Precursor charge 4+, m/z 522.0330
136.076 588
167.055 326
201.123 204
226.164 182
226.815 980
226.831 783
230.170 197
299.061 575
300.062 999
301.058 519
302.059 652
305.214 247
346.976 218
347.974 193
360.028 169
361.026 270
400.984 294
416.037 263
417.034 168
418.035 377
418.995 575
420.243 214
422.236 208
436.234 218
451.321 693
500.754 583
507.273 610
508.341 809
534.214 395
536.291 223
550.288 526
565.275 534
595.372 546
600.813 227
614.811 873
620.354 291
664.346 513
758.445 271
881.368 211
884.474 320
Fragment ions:
451.321	y1 +K(+304.21)
226.164	y1^2
508.341	y2 +G
595.372	y3 +S
758.445	y4 +Y
550.288	b7^2
614.811	b8^2 +E
664.346	b9^2 +V
201.123	a2
136.076	Y immonium
305.214	whole tag
Match: VEGK(+304.21)EDHEVYSGK(+304.21) - 99%
Elemental formula: C79[13C]14H147N19[15N]4O30
Protein match: Copper-containing nitrite reductase (Bd2608, Q6MK08)
Organism: Bdellovibrio bacteriovorus
Measured neutral mass: 2084.103 Da

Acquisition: The digesting enzyme was trypsin. Spectrometer: Orbitrap Fusion Lumos.